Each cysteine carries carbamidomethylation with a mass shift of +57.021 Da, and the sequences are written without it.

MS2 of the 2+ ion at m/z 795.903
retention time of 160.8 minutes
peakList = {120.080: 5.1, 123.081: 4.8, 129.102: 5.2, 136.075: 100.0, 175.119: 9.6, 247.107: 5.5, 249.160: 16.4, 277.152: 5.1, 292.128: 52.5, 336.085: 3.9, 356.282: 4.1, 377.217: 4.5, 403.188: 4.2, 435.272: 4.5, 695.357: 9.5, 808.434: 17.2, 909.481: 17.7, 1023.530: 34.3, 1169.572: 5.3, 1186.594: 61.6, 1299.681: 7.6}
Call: GAYIYNTLMEFIR
Conf.: near certain, 99%
Modifications: none | Share of listed intensity explained: 91% | Protein match: Threonine--tRNA ligase 1, cytoplasmic (Tars1, Q9D0R2) | Protein's organism: Mus musculus | Observed mass: 1589.791 Da | Order taken from the database: G1-Y3, M9-E10, F11-I12
Assigned peaks:
m/z 136.08: immonium Y
m/z 1186.59: y9
m/z 292.13: b3
m/z 1023.53: y8
m/z 909.48: y7
m/z 808.43: y6
m/z 249.16: int. YI-CO
m/z 175.12: y1
m/z 695.36: y5
m/z 1299.68: y10
m/z 1169.57: y9-NH3
m/z 277.15: int. YI
m/z 120.08: immonium F
m/z 435.27: y3

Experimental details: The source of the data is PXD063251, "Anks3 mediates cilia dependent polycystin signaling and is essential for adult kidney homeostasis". The material is from Mus musculus. The protease here was trypsin. The spectra were recorded on Q Exactive Plus.